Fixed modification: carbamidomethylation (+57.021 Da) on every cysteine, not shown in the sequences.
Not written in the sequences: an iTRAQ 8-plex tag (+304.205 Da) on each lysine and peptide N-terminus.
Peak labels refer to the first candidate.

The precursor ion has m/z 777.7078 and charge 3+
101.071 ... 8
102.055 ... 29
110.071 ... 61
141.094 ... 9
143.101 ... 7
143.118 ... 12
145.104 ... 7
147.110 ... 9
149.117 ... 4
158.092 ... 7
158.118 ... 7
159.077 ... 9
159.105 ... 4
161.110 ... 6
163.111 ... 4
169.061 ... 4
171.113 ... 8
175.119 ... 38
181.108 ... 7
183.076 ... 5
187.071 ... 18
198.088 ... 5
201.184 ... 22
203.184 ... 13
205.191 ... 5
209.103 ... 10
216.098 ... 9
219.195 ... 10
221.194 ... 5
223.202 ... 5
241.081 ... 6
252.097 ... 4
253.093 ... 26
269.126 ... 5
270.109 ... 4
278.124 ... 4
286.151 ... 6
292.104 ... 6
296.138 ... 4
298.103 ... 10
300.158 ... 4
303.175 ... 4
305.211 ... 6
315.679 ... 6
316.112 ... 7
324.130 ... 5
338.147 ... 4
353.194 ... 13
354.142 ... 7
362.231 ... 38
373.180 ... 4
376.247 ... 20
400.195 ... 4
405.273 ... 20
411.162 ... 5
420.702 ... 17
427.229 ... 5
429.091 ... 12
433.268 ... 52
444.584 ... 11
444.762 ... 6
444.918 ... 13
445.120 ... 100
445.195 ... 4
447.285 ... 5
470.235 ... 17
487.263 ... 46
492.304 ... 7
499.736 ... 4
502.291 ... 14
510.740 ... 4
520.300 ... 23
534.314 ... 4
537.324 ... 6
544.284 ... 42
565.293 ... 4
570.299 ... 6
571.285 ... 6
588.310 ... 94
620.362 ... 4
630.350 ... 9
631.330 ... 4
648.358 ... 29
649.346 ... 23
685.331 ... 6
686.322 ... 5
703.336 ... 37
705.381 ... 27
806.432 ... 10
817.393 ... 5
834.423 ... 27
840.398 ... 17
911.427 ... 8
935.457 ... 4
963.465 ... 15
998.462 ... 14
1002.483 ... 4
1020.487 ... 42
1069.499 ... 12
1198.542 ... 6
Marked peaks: 588.31: y5 | 110.07: imm H | 433.27: b2 | 487.26: y4 | 1020.49: b8 | 362.23: b1 | 175.12: y1 | 703.34: y6 | 102.06: imm E | 648.36: b4 | 705.38: b5 | 834.42: b6 | 253.09: HD internal | 520.30: b3 | 405.27: a2 | 187.07: GE internal | 420.70: y7^2 | 470.24: y4-17 | 840.40: y7 | 963.47: b7 | 502.29: b3-18 | 998.46: y9 | 143.12: GL-28 internal | 1069.50: y10 | 806.43: a6 | 298.10: GEE-18 internal | 209.10: AH internal | 216.10: SQ internal | 630.35: b4-18 | 159.08: AS internal | 911.43: y8 | 101.07: imm Q | 171.11: GL internal | 158.09: y1-17 | 354.14: HDT internal | 181.11: AH-28 internal | 316.11: GEE internal | 492.30: a3 | 305.21: intact tag | 286.15: y2-17 | 571.29: y5-17 | 570.30: y5-18 | 1198.54: y11 | 685.33: y6-18 | 411.16: SAHD internal | 324.13: AHD internal | 198.09: SQ-18 internal | 817.39: b6-17 | 300.16: EGL internal | 373.18: y3-17 | 303.18: y2 | 169.06: GE-18 internal | 631.33: b4-17 | 1002.48: b8-18 | 499.74: y9^2 | 296.14: SAH internal | 278.12: SAH-18 internal | 620.36: a4
Best match: GASQGEEGLEASAHDTPSQR
Posterior probability: 0.99
Modified residues: only the fixed ones
Formula: C87[13C]7H151N30[15N]O38
Calculated monoisotopic mass: 2330.1041 Da
Error: -1.1 ppm
Share of listed intensity explained: 68%
Bond coverage: 18 of 19
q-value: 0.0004
Protein match: Electroneutral sodium bicarbonate exchanger 1 (Slc4a8, Q6RVG2)
Position in protein: 79-98
Precursor neutral mass: 2330.102 Da

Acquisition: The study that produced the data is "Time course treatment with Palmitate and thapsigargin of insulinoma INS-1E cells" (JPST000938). Sample species: Rattus rattus. The sample: material: INS-1E insulinoma cells; strain: INS-1E. The proteins underwent trypsin digestion. Spectra were acquired by HCD fragmentation; the instrument was LTQ Orbitrap Velos.